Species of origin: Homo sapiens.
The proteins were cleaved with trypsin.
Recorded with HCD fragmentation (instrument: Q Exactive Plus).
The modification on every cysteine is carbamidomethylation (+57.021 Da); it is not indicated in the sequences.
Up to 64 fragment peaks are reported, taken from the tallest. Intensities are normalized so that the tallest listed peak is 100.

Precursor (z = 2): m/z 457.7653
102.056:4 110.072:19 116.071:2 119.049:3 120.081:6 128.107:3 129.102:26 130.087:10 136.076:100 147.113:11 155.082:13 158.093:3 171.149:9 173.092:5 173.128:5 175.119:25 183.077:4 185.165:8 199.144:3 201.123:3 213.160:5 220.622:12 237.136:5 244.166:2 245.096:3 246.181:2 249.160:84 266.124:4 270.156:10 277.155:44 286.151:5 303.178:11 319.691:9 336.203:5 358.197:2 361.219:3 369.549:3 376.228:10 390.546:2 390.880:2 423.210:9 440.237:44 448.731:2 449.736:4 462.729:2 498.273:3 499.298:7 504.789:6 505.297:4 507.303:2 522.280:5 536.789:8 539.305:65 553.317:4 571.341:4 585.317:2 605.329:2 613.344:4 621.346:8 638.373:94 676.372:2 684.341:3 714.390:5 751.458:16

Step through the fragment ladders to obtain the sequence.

A precursor at m/z 457.7653 with charge 2+ means a neutral mass of 913.516 Da.

y series (read from the C-terminus; start 19.018, water plus a proton):
y1 175.119: +156.101 = R
y2 303.178: +128.059 = Q
y3 440.237: +137.059 = H
y4 539.305: +99.068 = V
y5 638.373: +99.068 = V
y6 751.458: +113.085 = L/I
From the end of the y ladder to the whole peptide (MH+): 163.07 = Y

The matched peptide reads YLVVHQR and has a calculated mass of 913.513 Da. These steps cannot tell L from I.

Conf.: 99%
Fragment assignments: 110.072 [immonium H], 136.076 [immonium Y], 158.093 [y1-NH3], 171.149 [internal VV-CO], 175.119 [y1], 185.165 [internal LV-CO], 199.144 [internal VV], 213.160 [internal LV], 237.136 [internal VH], 249.160 [a2], 266.124 [internal HQ], 270.156 [y4²⁺], 277.155 [b2], 286.151 [y2-NH3], 303.178 [y2], 319.691 [y5²⁺], 336.203 [internal VVH], 423.210 [y3-NH3], 440.237 [y3], 522.280 [y4-NH3], 539.305 [y4], 621.346 [y5-NH3], 638.373 [y5], 751.458 [y6]